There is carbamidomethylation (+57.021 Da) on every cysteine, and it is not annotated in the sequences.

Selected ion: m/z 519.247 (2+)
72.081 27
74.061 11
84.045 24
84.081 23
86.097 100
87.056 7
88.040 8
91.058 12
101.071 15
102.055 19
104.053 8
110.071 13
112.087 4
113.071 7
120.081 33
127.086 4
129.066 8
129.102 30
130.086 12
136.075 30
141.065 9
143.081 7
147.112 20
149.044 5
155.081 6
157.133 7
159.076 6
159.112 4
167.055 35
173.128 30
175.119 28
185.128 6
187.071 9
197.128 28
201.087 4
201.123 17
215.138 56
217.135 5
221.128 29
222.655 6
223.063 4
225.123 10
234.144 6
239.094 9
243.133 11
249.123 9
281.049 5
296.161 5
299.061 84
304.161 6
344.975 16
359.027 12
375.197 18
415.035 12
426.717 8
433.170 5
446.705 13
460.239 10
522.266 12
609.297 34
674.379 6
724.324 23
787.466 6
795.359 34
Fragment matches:
84.05	imm E-18
86.10	imm L/I
88.04	imm D
102.06	a1
112.09	imm R-17
120.08	imm F
175.12	y1
215.14	a2
225.12	b2-18
243.13	b2
296.16	b3-18
304.16	y2
375.20	y3
522.27	y4
609.30	y5
724.32	y6
795.36	y7
Ranking:
1. ELADSFAER - 99%
Elemental formula: C44H68N12O17
Explained intensity: 40%
Observed mass: 1036.479 Da

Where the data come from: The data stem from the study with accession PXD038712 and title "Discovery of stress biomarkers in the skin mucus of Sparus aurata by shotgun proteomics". Material from Sparus aurata was analysed. The sample: material: skin mucus; treatment: hypoxia. Enzyme: trypsin. Recorded on Q Exactive.